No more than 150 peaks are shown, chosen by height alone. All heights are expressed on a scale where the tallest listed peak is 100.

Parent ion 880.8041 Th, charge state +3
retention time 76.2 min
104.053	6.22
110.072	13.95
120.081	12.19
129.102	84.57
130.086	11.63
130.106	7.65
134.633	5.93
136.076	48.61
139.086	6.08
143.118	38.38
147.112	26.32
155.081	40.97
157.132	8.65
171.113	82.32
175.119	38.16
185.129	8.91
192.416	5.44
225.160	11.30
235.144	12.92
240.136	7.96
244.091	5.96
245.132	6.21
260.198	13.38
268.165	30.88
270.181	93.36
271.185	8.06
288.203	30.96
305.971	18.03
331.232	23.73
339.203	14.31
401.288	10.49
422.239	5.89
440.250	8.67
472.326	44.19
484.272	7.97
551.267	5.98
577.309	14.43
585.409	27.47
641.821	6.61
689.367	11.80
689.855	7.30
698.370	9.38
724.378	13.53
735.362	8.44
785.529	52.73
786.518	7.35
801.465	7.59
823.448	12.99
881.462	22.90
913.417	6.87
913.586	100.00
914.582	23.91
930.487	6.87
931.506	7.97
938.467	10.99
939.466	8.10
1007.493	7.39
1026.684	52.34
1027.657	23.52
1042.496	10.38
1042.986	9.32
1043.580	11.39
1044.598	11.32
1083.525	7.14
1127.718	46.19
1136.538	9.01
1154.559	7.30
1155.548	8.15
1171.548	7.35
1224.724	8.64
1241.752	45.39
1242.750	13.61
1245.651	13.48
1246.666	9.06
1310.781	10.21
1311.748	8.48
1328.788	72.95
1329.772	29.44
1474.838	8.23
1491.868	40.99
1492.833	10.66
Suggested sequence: [Delta:H(2)C(2)]-AGIATHFVDSEKLAMLEEDLLALK, 90%
Monoisotopic mass: 2639.3880 Da
Source protein: 3-hydroxyisobutyryl-CoA hydrolase, mitochondrial (HIBCH, Q6NVY1)
Position in protein: 210-233
Ion assignments: 129.102: y1-18; 155.081: b2; 268.165: b3; 147.112: y1; 331.232: y3; 577.309: b6; 339.203: b4; 110.072: imm. H; 724.378: b7; 1245.651: y11; 260.198: y2; 823.448: b8; 120.081: imm. F; 689.367: b13-18(2+); 130.086: y1-17; 1043.580: y9; 938.467: b9; 1042.496: b19(2+); 698.370: b13(2+); 1246.666: y11 iso1; 1136.538: b11-18; 440.250: b5; 939.466: b9 iso1; 130.106: y1-18 iso1; 801.465: y7; 1007.493: b10-18; 689.855: b13-17(2+); 1154.559: b11; 641.821: b12(2+); 104.053: imm. M; 422.239: b5-18

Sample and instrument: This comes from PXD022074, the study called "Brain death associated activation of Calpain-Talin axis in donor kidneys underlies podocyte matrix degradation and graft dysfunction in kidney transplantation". Species sampled: Homo sapiens. The enzyme used for digestion was trypsin. Analysis was carried out on Q Exactive HF.